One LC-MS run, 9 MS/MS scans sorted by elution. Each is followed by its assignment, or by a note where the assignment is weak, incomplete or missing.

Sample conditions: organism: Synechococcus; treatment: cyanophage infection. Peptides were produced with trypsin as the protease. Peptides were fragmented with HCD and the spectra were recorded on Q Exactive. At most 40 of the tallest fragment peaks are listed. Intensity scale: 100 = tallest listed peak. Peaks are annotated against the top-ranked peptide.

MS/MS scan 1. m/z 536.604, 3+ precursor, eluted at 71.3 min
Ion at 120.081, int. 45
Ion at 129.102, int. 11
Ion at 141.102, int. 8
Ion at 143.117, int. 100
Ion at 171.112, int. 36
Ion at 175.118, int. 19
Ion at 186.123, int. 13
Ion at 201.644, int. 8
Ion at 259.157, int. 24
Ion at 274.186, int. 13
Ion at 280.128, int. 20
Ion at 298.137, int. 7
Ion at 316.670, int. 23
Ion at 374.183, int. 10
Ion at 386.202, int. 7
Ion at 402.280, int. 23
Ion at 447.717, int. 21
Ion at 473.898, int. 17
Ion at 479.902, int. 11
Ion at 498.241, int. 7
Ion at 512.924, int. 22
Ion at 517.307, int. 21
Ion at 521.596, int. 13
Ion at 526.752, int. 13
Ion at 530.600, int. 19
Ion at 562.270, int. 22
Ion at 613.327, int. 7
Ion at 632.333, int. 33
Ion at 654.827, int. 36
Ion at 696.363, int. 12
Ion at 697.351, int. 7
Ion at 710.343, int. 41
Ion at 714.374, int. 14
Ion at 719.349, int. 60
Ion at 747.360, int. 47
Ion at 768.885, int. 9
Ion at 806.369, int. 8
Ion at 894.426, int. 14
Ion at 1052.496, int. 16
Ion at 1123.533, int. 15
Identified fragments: 175.118 -> y(1)+ | 274.186 -> y(2)+ | 402.280 -> y(3)+ | 201.644 -> y(3)++ | 517.307 -> y(4)+ | 259.157 -> y(4)++ | 632.333 -> y(5)+ | 316.670 -> y(5)++ | 747.360 -> y(6)+ | 374.183 -> y(6)++ | 894.426 -> y(7)+ | 447.717 -> y(7)++ | 498.241 -> y(8)++ | 1052.496 -> y(9)+ | 526.752 -> y(9)++ | 1123.533 -> y(10)+ | 562.270 -> y(10)++ | 654.827 -> y(11)++ | 719.349 -> y(12)++ | 479.902 -> y(12)+++ | 768.885 -> y(13)++ | 512.924 -> y(13)+++ | 171.112 -> b(2)+ | 613.327 -> b(6)+ | 714.374 -> b(7)+ | 710.343 -> y(12)-H2O++ | 696.363 -> b(7)-H2O+ | 697.351 -> b(7)-NH3+ | 143.117 -> a(2)+ | 530.600 -> parent-H2O+++ | 386.202 -> internal EK(cam)A | 120.081 -> imm(F)
Ranked matches:
- AVEK(cam)AGTFDDDKVR (0.75)
- something unlisted (0.25)

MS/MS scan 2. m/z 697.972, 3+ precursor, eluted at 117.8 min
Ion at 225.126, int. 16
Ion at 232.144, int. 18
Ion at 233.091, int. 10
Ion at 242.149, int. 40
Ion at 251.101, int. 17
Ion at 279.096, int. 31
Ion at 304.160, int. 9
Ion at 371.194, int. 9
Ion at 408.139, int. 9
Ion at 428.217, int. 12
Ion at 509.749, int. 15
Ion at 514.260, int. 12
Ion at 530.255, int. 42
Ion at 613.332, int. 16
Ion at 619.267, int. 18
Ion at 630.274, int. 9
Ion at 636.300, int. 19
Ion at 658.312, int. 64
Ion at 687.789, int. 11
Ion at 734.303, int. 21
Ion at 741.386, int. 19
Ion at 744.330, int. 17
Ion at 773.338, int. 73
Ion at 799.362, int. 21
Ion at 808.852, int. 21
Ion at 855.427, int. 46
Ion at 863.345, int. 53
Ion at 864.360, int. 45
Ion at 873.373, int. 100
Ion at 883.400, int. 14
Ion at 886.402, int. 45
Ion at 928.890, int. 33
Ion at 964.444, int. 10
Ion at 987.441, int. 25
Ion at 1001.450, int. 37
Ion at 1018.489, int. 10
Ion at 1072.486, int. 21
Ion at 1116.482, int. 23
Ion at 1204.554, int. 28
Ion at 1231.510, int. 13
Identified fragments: 734.303 -> y(7)+ | 863.345 -> y(8)+ | 242.149 -> b(2)+ | 371.194 -> b(3)+ | 987.441 -> b(8)+ | 1116.482 -> b(9)+
Ranked matches:
- LQEELDAM(cam)EIEGNSEDGR (0.15)
- LQEE(cam)LDAMEIEGNSEDGR (0.10)
- LQE(cam)ELDAMEIEGNSEDGR (0.05)
- LQEELD(cam)AMEIEGNSEDGR (0.05)
- something unlisted (0.65)

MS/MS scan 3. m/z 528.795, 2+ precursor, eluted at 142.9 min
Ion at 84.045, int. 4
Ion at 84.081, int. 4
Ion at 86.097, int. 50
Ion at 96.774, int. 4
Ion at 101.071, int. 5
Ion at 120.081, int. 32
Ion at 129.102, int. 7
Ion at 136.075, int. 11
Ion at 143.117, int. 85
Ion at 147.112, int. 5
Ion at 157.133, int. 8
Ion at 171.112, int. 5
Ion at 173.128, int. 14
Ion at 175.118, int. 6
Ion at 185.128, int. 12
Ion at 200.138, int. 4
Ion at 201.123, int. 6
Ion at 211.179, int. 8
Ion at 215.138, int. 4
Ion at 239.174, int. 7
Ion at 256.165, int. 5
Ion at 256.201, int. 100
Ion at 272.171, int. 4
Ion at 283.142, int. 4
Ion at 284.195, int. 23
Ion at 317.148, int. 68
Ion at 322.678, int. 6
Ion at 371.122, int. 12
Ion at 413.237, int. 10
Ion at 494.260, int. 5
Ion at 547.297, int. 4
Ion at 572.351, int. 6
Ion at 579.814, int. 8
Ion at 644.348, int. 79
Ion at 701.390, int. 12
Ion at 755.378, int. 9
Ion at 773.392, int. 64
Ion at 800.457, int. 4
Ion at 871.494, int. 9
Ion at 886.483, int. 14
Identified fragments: 272.171 -> y(2)+ | 547.297 -> y(5)+ | 644.348 -> y(6)+ | 322.678 -> y(6)++ | 773.392 -> y(7)+ | 171.112 -> b(1)+ | 284.195 -> b(2)+ | 413.237 -> b(3)+ | 755.378 -> y(7)-H2O+ | 143.117 -> a(1)+ | 256.201 -> a(2)+ | 84.045 -> imm(E-H2O) | 86.097 -> imm(L/I) | 120.081 -> imm(F)
Ranked matches:
- (cam)-LIEPAGFRP (0.85)
- something unlisted (0.15)
Cleavages seen: 5 of 8

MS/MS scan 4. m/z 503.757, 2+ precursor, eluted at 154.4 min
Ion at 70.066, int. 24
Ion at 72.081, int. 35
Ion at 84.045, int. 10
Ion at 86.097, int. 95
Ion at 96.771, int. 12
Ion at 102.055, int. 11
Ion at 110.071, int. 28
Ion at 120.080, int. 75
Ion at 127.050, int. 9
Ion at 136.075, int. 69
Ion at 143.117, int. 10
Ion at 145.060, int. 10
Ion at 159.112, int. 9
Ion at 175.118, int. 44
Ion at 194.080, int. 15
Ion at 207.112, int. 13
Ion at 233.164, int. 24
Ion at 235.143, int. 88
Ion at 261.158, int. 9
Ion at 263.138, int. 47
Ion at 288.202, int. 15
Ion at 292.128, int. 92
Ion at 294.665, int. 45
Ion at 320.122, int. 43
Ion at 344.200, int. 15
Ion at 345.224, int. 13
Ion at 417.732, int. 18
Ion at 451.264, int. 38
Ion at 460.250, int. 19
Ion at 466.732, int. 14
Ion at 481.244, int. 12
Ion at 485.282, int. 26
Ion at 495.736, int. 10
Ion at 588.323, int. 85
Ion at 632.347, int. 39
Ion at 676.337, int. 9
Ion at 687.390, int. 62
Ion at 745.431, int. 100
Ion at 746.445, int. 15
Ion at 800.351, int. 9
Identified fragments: 175.118 -> y(1)+ | 288.202 -> y(2)+ | 451.264 -> y(3)+ | 588.323 -> y(4)+ | 294.665 -> y(4)++ | 687.390 -> y(5)+ | 344.200 -> y(5)++ | 417.732 -> y(6)++ | 320.122 -> b(2)+ | 145.060 -> a(1)+ | 292.128 -> a(2)+ | 72.081 -> imm(V) | 86.097 -> imm(L/I) | 110.071 -> imm(H) | 120.080 -> imm(F) | 136.075 -> imm(Y)
Ranked matches:
- (cam)-DFVHYLR (0.70)
- D(cam)FVHYLR (0.20)

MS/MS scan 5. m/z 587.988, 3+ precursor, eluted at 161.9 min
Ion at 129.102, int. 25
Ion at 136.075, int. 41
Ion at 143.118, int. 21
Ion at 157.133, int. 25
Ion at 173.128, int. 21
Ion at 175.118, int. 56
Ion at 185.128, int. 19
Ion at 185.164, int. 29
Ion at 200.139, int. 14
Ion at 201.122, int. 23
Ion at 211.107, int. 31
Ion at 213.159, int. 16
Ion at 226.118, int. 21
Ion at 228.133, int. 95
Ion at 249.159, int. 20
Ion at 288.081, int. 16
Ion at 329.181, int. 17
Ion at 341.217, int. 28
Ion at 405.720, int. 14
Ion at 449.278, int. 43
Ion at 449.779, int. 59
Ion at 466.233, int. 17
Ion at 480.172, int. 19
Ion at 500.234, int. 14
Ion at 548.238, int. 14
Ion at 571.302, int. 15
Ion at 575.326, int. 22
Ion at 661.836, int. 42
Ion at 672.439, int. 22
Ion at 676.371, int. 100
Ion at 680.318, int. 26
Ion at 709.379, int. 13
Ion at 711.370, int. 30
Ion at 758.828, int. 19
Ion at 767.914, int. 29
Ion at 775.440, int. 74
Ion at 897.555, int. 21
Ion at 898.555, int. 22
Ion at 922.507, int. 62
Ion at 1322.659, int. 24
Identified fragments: 175.118 -> y(1)+ | 575.326 -> y(4)+ | 676.371 -> y(5)+ | 775.440 -> y(6)+ | 922.507 -> y(7)+ | 1322.659 -> y(11)+ | 661.836 -> y(11)++ | 711.370 -> y(12)++ | 767.914 -> y(13)++ | 228.133 -> b(2)+ | 341.217 -> b(3)+ | 211.107 -> b(2)-NH3+ | 200.139 -> a(2)+ | 173.128 -> internal VT-CO | 185.164 -> internal LV-CO | 201.122 -> internal VT | 213.159 -> internal LV | 288.081 -> internal GDD
Ranked matches:
- VQLVGDDLFVTNTK(cam)R (0.70)
- something unlisted (0.30)

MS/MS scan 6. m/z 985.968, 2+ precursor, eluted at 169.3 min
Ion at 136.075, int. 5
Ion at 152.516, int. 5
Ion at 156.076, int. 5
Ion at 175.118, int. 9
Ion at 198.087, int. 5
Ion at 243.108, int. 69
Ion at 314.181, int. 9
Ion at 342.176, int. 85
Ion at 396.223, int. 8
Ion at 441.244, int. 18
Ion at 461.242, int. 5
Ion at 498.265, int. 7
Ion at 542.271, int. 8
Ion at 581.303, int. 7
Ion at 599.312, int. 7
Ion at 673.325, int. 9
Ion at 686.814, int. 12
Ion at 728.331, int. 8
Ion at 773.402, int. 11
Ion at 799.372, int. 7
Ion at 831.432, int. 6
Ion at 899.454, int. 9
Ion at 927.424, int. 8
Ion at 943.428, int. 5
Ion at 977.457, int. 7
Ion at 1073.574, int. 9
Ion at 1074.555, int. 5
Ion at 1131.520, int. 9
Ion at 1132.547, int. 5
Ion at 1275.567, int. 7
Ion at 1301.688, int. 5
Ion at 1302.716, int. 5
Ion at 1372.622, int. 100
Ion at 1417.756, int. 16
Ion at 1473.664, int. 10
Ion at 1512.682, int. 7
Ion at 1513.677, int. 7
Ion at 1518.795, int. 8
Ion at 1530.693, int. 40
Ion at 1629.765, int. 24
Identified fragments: 175.118 -> y(1)+ | 542.271 -> y(4)+ | 728.331 -> y(6)+ | 799.372 -> y(7)+ | 927.424 -> y(9)+ | 1131.520 -> y(11)+ | 1275.567 -> y(13)+ | 1372.622 -> y(14)+ | 686.814 -> y(14)++ | 1473.664 -> y(15)+ | 1530.693 -> y(16)+ | 1629.765 -> y(17)+ | 243.108 -> b(2)+ | 342.176 -> b(3)+ | 441.244 -> b(4)+ | 498.265 -> b(5)+ | 599.312 -> b(6)+ | 1512.682 -> y(16)-H2O+ | 1513.677 -> y(16)-NH3+ | 581.303 -> b(6)-H2O+ | 314.181 -> a(3)+ | 977.457 -> parent-NH3++ | 136.075 -> imm(Y)
Ranked matches:
- (cam)-ANVVGTPGSGFGAAGEGYFR (0.70)
- something unlisted (0.30)

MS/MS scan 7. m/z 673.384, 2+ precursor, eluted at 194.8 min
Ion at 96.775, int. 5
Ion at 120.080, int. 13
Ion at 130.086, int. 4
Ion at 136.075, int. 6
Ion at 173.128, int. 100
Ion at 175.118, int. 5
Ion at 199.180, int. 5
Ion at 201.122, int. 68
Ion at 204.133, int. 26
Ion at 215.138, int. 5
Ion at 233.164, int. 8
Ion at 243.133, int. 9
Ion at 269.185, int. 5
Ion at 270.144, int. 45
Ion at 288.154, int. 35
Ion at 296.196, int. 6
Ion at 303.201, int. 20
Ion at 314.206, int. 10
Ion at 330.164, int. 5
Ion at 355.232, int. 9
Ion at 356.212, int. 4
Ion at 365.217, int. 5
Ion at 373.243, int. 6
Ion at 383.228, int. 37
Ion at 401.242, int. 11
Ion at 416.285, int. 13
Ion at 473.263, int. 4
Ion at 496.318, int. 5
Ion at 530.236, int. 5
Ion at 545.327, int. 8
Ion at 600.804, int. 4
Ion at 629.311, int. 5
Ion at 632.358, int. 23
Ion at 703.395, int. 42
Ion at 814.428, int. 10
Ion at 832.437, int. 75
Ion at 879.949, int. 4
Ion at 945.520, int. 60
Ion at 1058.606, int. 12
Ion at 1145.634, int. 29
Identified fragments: nothing assigned
Ranked matches: no reliable match

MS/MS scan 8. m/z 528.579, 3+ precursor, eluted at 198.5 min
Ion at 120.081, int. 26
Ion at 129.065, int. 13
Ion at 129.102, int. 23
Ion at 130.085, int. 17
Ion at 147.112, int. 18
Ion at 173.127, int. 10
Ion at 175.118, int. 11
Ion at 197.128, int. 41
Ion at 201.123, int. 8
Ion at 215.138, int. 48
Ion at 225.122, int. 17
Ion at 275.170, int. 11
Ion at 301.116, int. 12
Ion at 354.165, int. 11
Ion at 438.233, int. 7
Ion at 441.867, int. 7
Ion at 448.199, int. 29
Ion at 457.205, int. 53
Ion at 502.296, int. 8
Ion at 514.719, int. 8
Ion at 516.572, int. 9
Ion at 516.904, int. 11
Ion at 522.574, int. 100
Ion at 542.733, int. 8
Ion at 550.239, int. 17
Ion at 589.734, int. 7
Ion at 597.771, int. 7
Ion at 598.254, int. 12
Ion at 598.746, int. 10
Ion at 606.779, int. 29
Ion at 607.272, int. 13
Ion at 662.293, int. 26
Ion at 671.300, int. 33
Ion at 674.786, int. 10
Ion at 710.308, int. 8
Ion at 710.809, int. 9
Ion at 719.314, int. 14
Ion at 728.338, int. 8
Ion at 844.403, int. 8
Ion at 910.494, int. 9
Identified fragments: 147.112 -> y(1)+ | 275.170 -> y(3)+ | 502.296 -> y(5)+ | 438.233 -> y(8)++ | 514.719 -> y(9)++ | 550.239 -> y(10)++ | 606.779 -> y(11)++ | 671.300 -> y(12)++ | 129.102 -> y(1)-H2O+ | 130.085 -> y(1)-NH3+ | 201.123 -> y(2)-NH3+ | 597.771 -> y(11)-H2O++ | 662.293 -> y(12)-H2O++ | 225.122 -> b(2)-H2O+ | 354.165 -> b(3)-H2O+ | 215.138 -> a(2)+ | 522.574 -> parent-H2O+++ | 129.065 -> internal GA | 120.081 -> imm(F)
Ranked matches:
- EIELADPFENIGAK + a calcium ion in place of two protons (+37.947 Da) (site open) (0.90)

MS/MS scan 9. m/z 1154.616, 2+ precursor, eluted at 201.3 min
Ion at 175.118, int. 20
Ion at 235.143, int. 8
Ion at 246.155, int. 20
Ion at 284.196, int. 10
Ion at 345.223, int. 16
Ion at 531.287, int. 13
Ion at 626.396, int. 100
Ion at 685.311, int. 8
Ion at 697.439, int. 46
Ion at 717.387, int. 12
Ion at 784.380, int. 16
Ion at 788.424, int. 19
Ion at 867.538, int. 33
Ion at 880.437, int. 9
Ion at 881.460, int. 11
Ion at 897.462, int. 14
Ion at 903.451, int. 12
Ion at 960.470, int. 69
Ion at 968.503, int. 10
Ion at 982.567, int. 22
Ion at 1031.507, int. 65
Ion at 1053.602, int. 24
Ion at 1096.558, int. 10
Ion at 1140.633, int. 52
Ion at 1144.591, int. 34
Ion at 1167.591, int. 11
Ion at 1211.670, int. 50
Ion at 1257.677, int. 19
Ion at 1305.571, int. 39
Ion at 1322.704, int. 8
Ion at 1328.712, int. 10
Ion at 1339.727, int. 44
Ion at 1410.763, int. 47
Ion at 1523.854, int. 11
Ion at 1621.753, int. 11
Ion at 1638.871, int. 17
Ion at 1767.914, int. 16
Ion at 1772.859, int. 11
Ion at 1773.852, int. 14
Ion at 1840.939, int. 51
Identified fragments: 175.118 -> y(1)+ | 246.155 -> y(2)+ | 345.223 -> y(3)+ | 626.396 -> y(6)+ | 697.439 -> y(7)+ | 867.538 -> y(9)+ | 982.567 -> y(10)+ | 1053.602 -> y(11)+ | 1140.633 -> y(12)+ | 1211.670 -> y(13)+ | 1339.727 -> y(14)+ | 1410.763 -> y(15)+ | 1523.854 -> y(16)+ | 1638.871 -> y(17)+ | 1767.914 -> y(18)+ | 284.196 -> b(3)+ | 784.380 -> b(8)+ | 897.462 -> b(9)+ | 968.503 -> b(10)+ | 1096.558 -> b(11)+ | 1167.591 -> b(12)+ | 1322.704 -> y(14)-NH3+ | 880.437 -> b(9)-NH3+
Ranked matches:
- IVAANAEDLAQASADGLAPALVAR as its M+1 isotope (0.99)
Cleavages seen: 16 of 23